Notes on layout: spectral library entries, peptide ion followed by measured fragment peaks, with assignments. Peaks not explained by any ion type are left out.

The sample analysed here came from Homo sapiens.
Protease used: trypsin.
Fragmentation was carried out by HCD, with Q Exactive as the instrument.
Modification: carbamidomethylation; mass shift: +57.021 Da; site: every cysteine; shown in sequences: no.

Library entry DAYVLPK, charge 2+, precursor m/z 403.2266
70.066 305 imm P
72.081 675 imm V
84.081 342 imm K-NH3
86.097 999 imm L/I
88.040 136 a_1
129.102 446 y_1-H2O
130.087 191 y_1-NH3
136.076 787 imm Y
147.113 280 y_1
159.077 771 a_2
187.071 165 b_2
226.155 131 y_2-H2O
235.144 136 YV-CO internal
244.165 954 y_2
263.140 152 YV internal
357.249 170 y_3
456.318 117 y_4
Estimated probability: 98%

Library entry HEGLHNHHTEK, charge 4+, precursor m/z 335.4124
110.072 999 imm H
129.102 374 y_1-H2O
130.087 216 y_1-NH3
147.113 301 y_1
252.109 44 HN internal
257.635 55 y_4^2
258.145 114 y_2-H2O
267.109 90 b_2
306.119 82 b_3-H2O
324.130 70 b_3
331.157 46 prec-NH3^4
409.218 59 a_4
437.214 66 b_4
Estimated probability: 99%

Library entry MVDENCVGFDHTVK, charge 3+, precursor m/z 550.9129
120.081 175 imm F
129.102 123 y_1-H2O
130.087 105 y_1-NH3
133.043 148 imm C(cam)
147.113 201 y_1
203.121 999 a_2
231.116 165 b_2
347.229 89 y_3
359.119 133 DEN internal
484.289 220 y_4
519.154 94 DENC internal
599.315 99 y_5
785.396 126 y_7-H2O
803.404 653 y_7
902.472 195 y_8
1062.504 89 y_9
Estimated probability: 99%